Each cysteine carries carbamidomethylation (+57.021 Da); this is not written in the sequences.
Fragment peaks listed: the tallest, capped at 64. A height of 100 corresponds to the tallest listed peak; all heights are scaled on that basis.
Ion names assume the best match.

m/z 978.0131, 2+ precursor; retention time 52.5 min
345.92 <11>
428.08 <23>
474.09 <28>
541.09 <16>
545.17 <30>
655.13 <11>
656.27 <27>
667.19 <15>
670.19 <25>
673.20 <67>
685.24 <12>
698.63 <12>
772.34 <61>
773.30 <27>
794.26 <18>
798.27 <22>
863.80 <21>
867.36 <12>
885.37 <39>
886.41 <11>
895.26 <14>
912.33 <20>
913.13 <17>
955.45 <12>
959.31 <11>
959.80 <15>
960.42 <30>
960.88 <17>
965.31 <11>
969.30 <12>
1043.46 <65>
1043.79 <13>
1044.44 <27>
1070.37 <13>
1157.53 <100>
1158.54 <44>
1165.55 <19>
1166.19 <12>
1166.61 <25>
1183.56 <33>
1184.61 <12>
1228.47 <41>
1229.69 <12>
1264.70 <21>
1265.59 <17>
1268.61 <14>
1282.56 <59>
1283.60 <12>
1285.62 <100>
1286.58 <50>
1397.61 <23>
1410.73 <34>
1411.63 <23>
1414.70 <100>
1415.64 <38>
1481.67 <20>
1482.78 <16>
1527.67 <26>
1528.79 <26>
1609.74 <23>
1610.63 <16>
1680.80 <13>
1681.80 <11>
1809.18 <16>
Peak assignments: 474.09: y4; 545.17: y5 +A; 673.20: y6 +Q; 772.34: y7 +V; 885.37: y8 +L; 1043.46: y10 +AS; 1157.53: y11 +N; 1228.47: y12 +A; 1285.62: y13 +G; 1414.70: y14 +E; 1527.67: y15 +I; 863.80: y17 2+ +AQ; 428.08: b4; 541.09: b5 +I; 670.19: b6 +E; 798.27: b8 +GA; 912.33: b9 +N; 1070.37: b11 +AS; 1183.56: b12 +L; 1282.56: b13 +V; 1410.73: b14 +Q; 1481.67: b15 +A; 1609.74: b16 +Q; 1680.80: b17 +A; 656.27: y6-NH3; 867.36: y8-H2O; 955.45: y9-NH3; 1268.61: y13-NH3; 1397.61: y14-NH3; 895.26: b9-NH3; 965.31: b10-H2O; 1165.55: b12-H2O; 773.30: y7 iso1; 886.41: y8 iso1; 1158.54: y11 iso1; 1184.61: b12 iso1; 1283.60: b13 iso1; 1286.58: y13 iso1; 1411.63: b14 iso1; 1415.64: y14 iso1; 1482.78: b15 iso1; 1528.79: y15 iso1; 1610.63: b16 iso1; 1681.80: b17 iso1
Best match: IDAQIEGANASLVQAQAQK [0.99]
Modified residues: none
Molecular formula: C82H139N25O30
Theoretical neutral mass: 1954.0120 Da
Precursor error: -0.2 ppm
Neutral mass: 1954.012 Da
Order not fixed by the main ion series: I1-D2, A3-Q4, A10-S11, Q18-K19

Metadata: The sample was obtained from Rhizobium cf. leguminosarum. The study examines how Rhizobium leguminosarum metabolises sulfoquinovose by comparing whole-cell proteomes of cultures grown with and without sulfoquinovose. Five biological replicates per growth condition were analysed by label-free quantification. Whole-cell lysates in SDS buffer, acetone precipitation, urea/thiourea resuspension, TCEP reduction, chloroacetamide alkylation, overnight trypsin digestion, C18 StageTip cleanup; label-free DDA on LTQ Orbitrap Elite. Conditions of this sample: material: whole cell lysate; treatment: sulfoquinovose. The protein sample was treated with trypsin for digestion. Fragmentation by CID; spectra measured on LTQ Orbitrap Elite. Fragments were measured at unit resolution, so match them within 0.5 m/z.